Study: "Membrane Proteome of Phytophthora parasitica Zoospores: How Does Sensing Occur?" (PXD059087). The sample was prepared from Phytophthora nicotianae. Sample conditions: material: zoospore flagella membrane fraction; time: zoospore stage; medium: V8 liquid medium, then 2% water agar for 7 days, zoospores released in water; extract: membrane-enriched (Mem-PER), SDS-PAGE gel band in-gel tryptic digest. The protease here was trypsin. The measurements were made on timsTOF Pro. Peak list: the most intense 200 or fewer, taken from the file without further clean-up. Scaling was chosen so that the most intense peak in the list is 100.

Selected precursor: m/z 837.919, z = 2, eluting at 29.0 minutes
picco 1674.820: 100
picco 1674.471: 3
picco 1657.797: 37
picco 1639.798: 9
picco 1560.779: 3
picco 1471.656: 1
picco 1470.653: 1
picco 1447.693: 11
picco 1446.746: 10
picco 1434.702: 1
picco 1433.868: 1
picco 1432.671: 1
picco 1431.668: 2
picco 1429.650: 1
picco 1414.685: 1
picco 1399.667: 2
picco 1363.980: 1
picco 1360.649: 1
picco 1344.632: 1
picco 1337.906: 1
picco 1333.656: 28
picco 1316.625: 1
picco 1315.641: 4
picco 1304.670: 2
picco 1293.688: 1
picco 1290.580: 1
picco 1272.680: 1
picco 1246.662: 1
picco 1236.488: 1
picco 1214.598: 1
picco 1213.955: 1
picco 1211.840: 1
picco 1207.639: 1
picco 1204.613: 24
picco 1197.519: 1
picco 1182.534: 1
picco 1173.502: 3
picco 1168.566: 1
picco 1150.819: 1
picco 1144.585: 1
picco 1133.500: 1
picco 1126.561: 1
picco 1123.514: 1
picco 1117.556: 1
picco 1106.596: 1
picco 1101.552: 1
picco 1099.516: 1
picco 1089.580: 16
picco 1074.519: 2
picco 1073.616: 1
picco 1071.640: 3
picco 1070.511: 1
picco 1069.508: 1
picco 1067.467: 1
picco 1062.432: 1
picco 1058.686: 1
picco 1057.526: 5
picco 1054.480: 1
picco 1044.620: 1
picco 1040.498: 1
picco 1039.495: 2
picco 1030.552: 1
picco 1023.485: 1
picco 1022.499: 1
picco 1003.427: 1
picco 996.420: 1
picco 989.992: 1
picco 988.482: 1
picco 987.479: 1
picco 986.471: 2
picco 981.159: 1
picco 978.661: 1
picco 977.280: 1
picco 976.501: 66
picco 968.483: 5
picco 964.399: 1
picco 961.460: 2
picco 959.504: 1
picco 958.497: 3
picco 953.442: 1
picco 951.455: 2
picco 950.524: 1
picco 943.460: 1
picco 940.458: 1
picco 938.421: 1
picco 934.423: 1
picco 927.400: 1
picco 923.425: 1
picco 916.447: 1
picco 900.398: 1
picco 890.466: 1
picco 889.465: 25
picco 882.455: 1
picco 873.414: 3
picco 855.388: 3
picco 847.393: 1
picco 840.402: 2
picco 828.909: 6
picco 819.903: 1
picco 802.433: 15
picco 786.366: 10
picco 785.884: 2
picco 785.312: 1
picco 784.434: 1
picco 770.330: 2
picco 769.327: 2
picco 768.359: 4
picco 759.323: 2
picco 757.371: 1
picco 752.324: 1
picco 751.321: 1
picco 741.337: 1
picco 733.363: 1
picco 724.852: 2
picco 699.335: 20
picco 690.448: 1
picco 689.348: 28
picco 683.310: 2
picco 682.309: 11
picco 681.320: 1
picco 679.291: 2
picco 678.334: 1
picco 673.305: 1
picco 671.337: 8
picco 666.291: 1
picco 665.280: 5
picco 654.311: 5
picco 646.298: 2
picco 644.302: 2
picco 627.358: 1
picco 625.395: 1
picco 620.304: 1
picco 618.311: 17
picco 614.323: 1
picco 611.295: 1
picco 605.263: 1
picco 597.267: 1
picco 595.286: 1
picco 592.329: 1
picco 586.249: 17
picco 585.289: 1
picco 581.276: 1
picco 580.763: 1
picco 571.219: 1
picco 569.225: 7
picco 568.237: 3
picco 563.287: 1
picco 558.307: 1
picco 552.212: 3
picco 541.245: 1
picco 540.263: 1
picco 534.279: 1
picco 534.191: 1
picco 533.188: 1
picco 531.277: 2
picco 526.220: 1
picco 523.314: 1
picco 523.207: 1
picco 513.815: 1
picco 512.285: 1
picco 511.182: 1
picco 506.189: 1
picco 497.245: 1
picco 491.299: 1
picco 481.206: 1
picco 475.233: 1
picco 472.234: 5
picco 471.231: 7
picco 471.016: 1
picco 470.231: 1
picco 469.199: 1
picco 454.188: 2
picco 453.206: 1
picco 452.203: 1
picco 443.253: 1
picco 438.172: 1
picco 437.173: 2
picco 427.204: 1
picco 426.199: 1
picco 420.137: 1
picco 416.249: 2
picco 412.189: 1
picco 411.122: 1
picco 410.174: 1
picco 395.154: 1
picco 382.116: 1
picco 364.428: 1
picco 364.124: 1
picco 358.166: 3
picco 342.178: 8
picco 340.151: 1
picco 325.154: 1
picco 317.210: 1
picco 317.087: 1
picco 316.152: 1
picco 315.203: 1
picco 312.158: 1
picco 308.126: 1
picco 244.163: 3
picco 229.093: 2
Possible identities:
1. NNLEDISSLASDTAPK [99%]
PTMs: none; Chemical formula: C69H115N19O29; Explained intensity: 71%; Bonds covered: 14 of 15; Measured neutral mass: 1673.823 Da
Fragment matches: 244.163 = y2, 315.203 = y3, 416.249 = y4, 531.277 = y5, 618.311 = y6, 689.348 = y7, 802.433 = y8, 889.465 = y9, 976.501 = y10, 1089.580 = y11, 1204.613 = y12, 1333.656 = y13, 1446.746 = y14, 1560.779 = y15, 229.093 = b2, 342.178 = b3, 586.249 = b5, 699.335 = b6, 786.366 = b7, 873.414 = b8, 986.471 = b9, 1057.526 = b10, 1360.649 = b13, 1431.668 = b14, 671.337 = y7-H2O, 784.434 = y8-H2O, 958.497 = y10-H2O, 1315.641 = y13-H2O, 1316.625 = y13-NH3, 325.154 = b3-NH3, 454.188 = b4-NH3, 568.237 = b5-H2O, 569.225 = b5-NH3, 681.320 = b6-H2O, 682.309 = b6-NH3, 768.359 = b7-H2O, 769.327 = b7-NH3, 855.388 = b8-H2O, 968.483 = b9-H2O, 1039.495 = b10-H2O, 1126.561 = b11-H2O, 828.909 = p-H2O²⁺, 1674.820 = p, 316.152 = int. DIS, 683.310 = b6-NH3 13C, 770.330 = b7-NH3 13C, 890.466 = y9 13C, 959.504 = y10-H2O 13C, 987.479 = b9 13C, 988.482 = b9 13C2, 1040.498 = b10-H2O 13C, 1432.671 = b14 13C